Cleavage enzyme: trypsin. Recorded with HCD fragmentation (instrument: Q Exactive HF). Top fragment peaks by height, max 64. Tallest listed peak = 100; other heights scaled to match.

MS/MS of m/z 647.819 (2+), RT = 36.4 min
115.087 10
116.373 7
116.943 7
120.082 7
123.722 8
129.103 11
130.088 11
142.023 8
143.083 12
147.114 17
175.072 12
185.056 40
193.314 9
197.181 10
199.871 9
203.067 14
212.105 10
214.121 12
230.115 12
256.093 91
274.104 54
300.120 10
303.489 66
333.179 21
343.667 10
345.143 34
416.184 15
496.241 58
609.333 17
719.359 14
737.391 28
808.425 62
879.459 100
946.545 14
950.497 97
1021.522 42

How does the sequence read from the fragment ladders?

At charge 2+, a precursor m/z of 647.819 gives a neutral mass of 1293.623 Da.

y ladder (C-terminus first), start = water + proton (19.018):
y1 147.114: +128.096 = K
y(n) 333.179: +186.065 = a gap (could be W, or A + D, or E + G, in either order)
y(n) 496.241: +163.062 = Y
y(n) 609.333: +113.092 = L/I
y(n) 737.391: +128.058 = Q
y(n) 808.425: +71.034 = A
y(n) 879.459: +71.034 = A
y(n) 950.497: +71.038 = A
y(n) 1021.522: +71.025 = A
The last y ion falls 273.11 short of MH+, which corresponds to a gap (could be S + W, in either order)

Series: b; read from: N-terminus; start: a proton (1.007):
b2 203.067: +202.060 = a gap (could be A + M, or C + V, or D + S, in either order)
b3 274.104: +71.037 = A
b4 345.143: +71.039 = A
b5 416.184: +71.041 = A

Putting the steps together: [gap 202.060]AAAAAQLY[gap 186.065]K. This is not a full sequence. Read L as L or I.

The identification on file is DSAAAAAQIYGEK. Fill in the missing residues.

- DS: calculated 202.059, observed 202.060
- GE: calculated 186.064, observed 186.065
Calculated mass 1293.620 Da; observed 1293.623 Da.

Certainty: 99%
Annotation: 115.087 int. AA-CO, 129.103 y1-H2O, 130.088 y1-NH3, 143.083 int. AA, 147.114 y1, 175.072 a2, 185.056 b2-H2O, 203.067 b2, 212.105 int. SAA-H2O, 214.121 int. AAA, 230.115 int. SAA, 256.093 b3-H2O, 274.104 b3, 333.179 y3, 345.143 b4, 416.184 b5, 496.241 y4, 609.333 y5, 719.359 y6-H2O, 737.391 y6, 808.425 y7, 879.459 y8, 950.497 y9, 1021.522 y10